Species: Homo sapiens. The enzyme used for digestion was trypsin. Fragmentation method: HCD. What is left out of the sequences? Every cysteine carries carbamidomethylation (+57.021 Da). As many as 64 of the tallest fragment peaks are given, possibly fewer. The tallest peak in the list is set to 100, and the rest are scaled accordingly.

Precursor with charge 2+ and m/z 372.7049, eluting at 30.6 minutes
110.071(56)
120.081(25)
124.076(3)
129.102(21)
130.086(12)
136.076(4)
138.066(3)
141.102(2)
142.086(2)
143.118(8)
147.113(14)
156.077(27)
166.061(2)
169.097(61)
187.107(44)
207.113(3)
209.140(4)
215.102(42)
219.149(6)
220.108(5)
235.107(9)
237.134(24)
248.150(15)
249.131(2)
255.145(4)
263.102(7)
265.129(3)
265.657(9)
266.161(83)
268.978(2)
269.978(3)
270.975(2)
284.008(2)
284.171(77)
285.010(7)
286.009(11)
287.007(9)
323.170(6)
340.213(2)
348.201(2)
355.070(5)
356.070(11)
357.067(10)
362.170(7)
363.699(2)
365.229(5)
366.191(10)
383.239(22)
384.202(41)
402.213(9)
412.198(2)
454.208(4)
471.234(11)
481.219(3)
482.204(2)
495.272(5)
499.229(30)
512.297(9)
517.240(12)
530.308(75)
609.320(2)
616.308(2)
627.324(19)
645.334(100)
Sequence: VDFVHK (prob. 0.98)
Modified residues: none; Formula: C35H53N9O9; Calculated mass: 743.3966 Da; Error: -1.8 ppm; Bonds covered: 5 of 5; From protein: NAD-dependent protein lipoamidase sirtuin-4, mitochondrial (SIRT4, Q9Y6E7); Taxon: Homo sapiens; Order not shown by the fragments: none
Peak labels: 110.071 immonium H | 120.081 immonium F | 129.102 y1-H2O | 130.086 y1-NH3 | 147.113 y1 | 187.107 a2 | 209.140 int VH-CO | 215.102 b2 | 235.107 int DF-CO | 237.134 int VH | 263.102 int DF | 265.657 y4²⁺ | 266.161 y2-H2O | 284.171 y2 | 323.170 y5²⁺ | 362.170 b3 | 363.699 precursor-H2O²⁺ | 365.229 y3-H2O | 383.239 y3 | 384.202 int FVH | 499.229 int DFVH | 512.297 y4-H2O | 530.308 y4 | 627.324 y5-H2O | 645.334 y5